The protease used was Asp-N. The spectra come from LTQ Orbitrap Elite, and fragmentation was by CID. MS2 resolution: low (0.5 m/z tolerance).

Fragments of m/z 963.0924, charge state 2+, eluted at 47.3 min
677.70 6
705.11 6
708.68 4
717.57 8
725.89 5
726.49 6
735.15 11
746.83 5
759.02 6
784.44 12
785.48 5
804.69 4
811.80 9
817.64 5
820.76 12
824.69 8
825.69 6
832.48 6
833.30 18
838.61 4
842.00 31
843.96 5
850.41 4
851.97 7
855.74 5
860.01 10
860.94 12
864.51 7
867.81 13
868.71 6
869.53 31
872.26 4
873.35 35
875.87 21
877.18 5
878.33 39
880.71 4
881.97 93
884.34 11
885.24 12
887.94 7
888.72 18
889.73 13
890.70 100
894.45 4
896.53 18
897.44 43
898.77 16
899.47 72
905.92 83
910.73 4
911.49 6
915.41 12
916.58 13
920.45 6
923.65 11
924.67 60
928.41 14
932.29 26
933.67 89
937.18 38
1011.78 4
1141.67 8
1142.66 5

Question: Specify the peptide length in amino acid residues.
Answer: Peptide length = 16 residues.

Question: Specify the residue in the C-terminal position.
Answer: Lysine (K)

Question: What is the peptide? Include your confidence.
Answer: DALRKAELRLKRTVQK [high]

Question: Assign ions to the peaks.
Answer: 1141.67 is y9+, 905.92 is y15++, 784.44 is b7+, 897.44 is b8+, 785.48 is b7+ M+1, 1142.66 is y9+ M+1

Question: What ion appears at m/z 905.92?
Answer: m/z 905.92 is labelled y15++, which refers to the last 15 residues (ALRKAELRLKRTVQK), charge 2+.

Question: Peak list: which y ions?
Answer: y9 and y15.